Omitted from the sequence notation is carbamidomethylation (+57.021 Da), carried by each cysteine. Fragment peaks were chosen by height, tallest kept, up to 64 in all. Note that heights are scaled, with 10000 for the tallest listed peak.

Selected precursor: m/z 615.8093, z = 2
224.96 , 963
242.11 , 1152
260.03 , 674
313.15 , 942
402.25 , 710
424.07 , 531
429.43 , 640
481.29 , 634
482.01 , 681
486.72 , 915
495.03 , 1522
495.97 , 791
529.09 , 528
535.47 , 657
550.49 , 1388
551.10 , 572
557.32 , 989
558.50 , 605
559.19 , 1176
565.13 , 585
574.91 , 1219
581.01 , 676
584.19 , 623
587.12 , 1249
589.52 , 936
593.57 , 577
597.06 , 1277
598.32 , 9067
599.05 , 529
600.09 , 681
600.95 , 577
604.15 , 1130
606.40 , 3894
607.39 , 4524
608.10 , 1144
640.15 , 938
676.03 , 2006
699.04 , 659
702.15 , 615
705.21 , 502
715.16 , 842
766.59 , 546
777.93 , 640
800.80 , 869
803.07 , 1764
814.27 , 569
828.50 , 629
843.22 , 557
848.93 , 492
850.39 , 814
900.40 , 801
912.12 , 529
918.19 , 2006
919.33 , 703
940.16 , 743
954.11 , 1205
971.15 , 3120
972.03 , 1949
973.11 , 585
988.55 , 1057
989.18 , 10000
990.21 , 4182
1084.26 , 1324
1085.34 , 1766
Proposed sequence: LQADYNHEIK
Confidence in the match: 0.99
Could also be: n/a
Modifications: none | Monoisotopic mass: 1229.6041 Da | Mass error: -0.0 ppm | Explained intensity: 49% | Bonds covered: 8 of 9 | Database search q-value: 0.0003 | From protein: alanine--glyoxylate transaminase (KP509_12G065300, A0A8T2TPJ6) | Neutral mass: 1229.604 Da
Ion assignments: y2 +IK (260.03), y5 +NHE (640.15), y6 +Y (803.07), y7 +D (918.19), y8 +A (989.18), y8^2+ (495.03), y9^2+ +Q (559.19), b3 +LQA (313.15), b6 +DYN (705.21), b8 +HE (971.15), b9 +I (1084.26), b2-17 (224.96), b8-17 (954.11), b2 or y2-18 (242.11), precursor-18^2+ (606.40), precursor-17^2+ (607.39), y7 isotope (919.33), b8 isotope (972.03), y8 isotope (990.21)

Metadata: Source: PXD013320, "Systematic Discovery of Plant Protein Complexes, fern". The sample was obtained from Ceratopteris richardii. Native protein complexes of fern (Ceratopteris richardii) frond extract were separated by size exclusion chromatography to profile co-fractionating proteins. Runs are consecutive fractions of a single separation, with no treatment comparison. Conditions of this sample: run type: fraction series; material: frond extract; extract: native extract, size exclusion chromatography. Protease used: trypsin. The experiment used Orbitrap Fusion as its mass spectrometer. Fragments were measured at unit resolution, so match them within 0.5 m/z.